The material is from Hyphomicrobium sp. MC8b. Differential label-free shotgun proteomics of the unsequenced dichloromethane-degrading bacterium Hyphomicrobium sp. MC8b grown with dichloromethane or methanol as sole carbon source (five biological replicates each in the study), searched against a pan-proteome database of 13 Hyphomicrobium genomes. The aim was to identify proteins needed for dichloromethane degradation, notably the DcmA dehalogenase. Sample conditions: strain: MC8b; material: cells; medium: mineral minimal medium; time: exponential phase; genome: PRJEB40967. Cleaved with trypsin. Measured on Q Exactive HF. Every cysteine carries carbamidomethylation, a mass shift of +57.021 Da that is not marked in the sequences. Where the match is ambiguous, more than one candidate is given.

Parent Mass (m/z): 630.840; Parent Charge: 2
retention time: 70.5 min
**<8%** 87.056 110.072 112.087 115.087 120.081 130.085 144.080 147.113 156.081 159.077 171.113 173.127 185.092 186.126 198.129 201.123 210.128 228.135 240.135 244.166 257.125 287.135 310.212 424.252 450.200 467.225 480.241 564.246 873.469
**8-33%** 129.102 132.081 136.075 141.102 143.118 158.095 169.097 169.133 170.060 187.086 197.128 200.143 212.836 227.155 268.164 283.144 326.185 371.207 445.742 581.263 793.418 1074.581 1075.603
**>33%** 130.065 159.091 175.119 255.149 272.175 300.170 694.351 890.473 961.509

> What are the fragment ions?
87.06 immonium N | 112.09 immonium R-NH3 | 136.08 immonium Y | 141.10 int(AP-CO) | 158.10 y1-NH3 | 159.09 immonium W | 169.10 int(AP) | 169.13 int(PV-CO) | 175.12 y1 | 197.13 int(PV) | 228.14 int(LN) | 268.16 int(APV) | 272.18 a2 | 287.14 y2-NH3 | 300.17 b2 | 310.21 int(PVL) | 371.21 b3 | 424.25 int(PVLN) | 445.74 y7^2+ | 450.20 y3-NH3 | 467.23 y3 | 564.25 y4-NH3 | 581.26 y4 | 694.35 y5 | 793.42 y6 | 890.47 y7 | 961.51 y8

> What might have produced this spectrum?
WLAPVLNYER
Confidence: 99%
Alternative assignments: n/a

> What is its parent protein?
Methionine synthase (SAMN04488557_4054, A0A1I7NWL2, Hyphomicrobium facile), residues 880 to 889.

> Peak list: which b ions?
b2 and b3.

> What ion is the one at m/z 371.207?
Ion b3 is the peak at m/z 371.207: the first 3 residues (WLA), charge 1+.